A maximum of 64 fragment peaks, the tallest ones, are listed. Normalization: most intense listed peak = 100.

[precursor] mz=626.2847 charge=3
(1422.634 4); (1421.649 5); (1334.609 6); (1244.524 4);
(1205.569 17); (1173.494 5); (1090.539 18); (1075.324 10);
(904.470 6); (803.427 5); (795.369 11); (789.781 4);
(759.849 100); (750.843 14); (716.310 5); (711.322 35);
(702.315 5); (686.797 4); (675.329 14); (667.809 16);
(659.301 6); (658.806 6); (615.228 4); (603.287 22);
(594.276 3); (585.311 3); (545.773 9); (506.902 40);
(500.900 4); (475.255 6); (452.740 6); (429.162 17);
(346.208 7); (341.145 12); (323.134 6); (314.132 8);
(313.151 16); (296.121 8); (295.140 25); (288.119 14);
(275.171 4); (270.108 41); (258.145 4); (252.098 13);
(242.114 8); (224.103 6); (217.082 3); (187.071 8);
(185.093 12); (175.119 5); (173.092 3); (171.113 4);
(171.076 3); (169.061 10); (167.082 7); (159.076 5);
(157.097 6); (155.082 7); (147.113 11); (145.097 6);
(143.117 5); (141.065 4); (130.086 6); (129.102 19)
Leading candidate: EGTAPSEN[Deamidated]GETKAEEAQK - 99%
Mods: deamidation on N8
Molecular formula: C75H121N21O35
Precursor mass error: -0.6 ppm
Taxon: Homo sapiens
Measured neutral mass: 1875.832 Da
Residues whose order the peaks leave open: E1-G2, G9-E10, A13-E14
Assigned peaks: 129.102 -> y1-H2O; 130.086 -> y1-NH3; 145.097 -> int TA-CO; 147.113 -> y1; 155.082 -> int TA-H2O; 157.097 -> int PS-CO; 159.076 -> a2; 167.082 -> int PS-H2O; 169.061 -> b2-H2O; 173.092 -> int TA; 185.093 -> int PS; 187.071 -> b2; 217.082 -> int SE; 258.145 -> y2-NH3; 270.108 -> b3-H2O; 275.171 -> y2; 288.119 -> b3; 314.132 -> int PSE; 341.145 -> b4-H2O; 346.208 -> y3; 429.162 -> int PSEN[Deamidated]; 452.740 -> y8^2+; 475.255 -> y4; 545.773 -> y10^2+; 594.276 -> y11-H2O^2+; 603.287 -> y11^2+; 615.228 -> int PSEN[Deamidated]GE; 658.806 -> y12-H2O^2+; 659.301 -> y12-NH3^2+; 667.809 -> y12^2+; 675.329 -> y6; 702.315 -> y13-H2O^2+; 711.322 -> y13^2+; 750.843 -> y14-H2O^2+; 759.849 -> y14^2+; 795.369 -> y15^2+; 803.427 -> y7; 904.470 -> y8; 1090.539 -> y10; 1205.569 -> y11; 1334.609 -> y12; 1421.649 -> y13

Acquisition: The sample was prepared from Homo sapiens. The peptides come from proteins digested with trypsin. How were the ions fragmented? By HCD.